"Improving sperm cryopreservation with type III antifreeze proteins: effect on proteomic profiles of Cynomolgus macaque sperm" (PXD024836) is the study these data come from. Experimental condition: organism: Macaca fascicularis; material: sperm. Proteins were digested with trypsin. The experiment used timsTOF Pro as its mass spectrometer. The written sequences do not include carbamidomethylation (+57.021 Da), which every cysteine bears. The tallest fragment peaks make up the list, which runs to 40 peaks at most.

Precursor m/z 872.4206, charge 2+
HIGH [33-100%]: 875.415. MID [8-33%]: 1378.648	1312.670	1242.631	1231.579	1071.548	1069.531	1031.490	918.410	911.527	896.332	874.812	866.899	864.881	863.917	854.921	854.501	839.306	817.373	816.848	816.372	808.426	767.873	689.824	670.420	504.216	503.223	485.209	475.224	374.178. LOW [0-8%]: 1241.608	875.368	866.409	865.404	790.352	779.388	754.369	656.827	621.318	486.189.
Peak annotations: 475.224 a5; 485.209 b5-H2O; 503.223 b5; 621.318 y10++; 656.827 y11++; 779.388 y14++; 790.352 y6; 808.426 b8-H2O; 863.917 precursor-NH3++; 918.410 y7; 1031.490 y8; 1241.608 y10; 1312.670 y11
Top hit: WTGSAPILQQ[Deamidated]YYSTK (likely, 75%) / WTGSAPILQ[Deamidated]QYYSTK (unlikely, 5%)
Observed mass: 1742.827 Da